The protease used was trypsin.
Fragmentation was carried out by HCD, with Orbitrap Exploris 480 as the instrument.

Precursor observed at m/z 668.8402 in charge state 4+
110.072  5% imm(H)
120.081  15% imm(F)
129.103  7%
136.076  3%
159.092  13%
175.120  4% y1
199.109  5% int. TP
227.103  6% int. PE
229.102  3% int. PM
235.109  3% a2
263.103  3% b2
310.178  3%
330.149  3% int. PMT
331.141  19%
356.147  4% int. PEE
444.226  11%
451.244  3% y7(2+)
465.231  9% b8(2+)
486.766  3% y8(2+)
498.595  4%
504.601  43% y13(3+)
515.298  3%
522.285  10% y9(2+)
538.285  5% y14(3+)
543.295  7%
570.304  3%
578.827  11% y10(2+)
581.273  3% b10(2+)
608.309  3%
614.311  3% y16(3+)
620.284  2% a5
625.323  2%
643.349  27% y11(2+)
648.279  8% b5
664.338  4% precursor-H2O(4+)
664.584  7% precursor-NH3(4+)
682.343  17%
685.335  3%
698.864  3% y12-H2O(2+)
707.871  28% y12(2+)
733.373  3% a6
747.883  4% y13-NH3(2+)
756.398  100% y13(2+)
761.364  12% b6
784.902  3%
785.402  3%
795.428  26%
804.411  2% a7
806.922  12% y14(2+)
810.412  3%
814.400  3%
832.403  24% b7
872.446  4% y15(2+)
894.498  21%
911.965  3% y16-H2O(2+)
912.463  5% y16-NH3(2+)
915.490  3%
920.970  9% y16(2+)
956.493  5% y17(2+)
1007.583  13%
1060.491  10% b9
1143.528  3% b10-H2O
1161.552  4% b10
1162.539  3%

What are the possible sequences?
* FDFTHIAPMTPEELAAVEREVNR (0.99)
Looks chimeric with: SGWLVIGSLDYK (2+), giving 310.18 y2, 331.14 b3, 444.23 b4, 543.30 b5, 625.32 y5, 682.34 y6, 795.43 y7, 894.50 y8, 1007.58 y9